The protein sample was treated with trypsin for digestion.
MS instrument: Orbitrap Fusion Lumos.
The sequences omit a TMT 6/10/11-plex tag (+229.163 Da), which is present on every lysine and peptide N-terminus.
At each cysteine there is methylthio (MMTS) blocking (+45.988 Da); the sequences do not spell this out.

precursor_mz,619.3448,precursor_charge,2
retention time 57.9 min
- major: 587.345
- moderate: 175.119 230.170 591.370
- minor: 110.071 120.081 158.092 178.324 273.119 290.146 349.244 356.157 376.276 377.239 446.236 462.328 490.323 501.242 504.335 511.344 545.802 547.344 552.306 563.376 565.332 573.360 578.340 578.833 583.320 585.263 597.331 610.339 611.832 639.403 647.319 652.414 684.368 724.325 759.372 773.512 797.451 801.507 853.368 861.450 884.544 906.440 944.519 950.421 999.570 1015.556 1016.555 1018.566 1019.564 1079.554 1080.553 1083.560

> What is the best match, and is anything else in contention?
1. FLTPLM[Oxidation]DR - almost certain

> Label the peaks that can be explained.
{"120.081": "Imm-F", "158.092": "y1-17", "175.119": "y1", "230.170": "intact tag", "273.119": "y2-17", "290.146": "y2", "349.244": "a1", "377.239": "b1", "462.328": "a2", "490.323": "b2", "563.376": "a3", "573.360": "b3-18", "583.320": "y5-64", "587.345": "parent-64^2+", "591.370": "b3", "610.339": "parent-18^2+", "647.319": "y5", "684.368": "y6-64", "773.512": "a5", "797.451": "y7-64", "801.507": "b5", "861.450": "y7", "884.544": "b6-64", "999.570": "b7-64"}

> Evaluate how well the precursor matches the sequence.
Error +0.9 ppm vs. calculated m/z 619.3442.

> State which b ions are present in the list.
b1, b2, b3 and b5.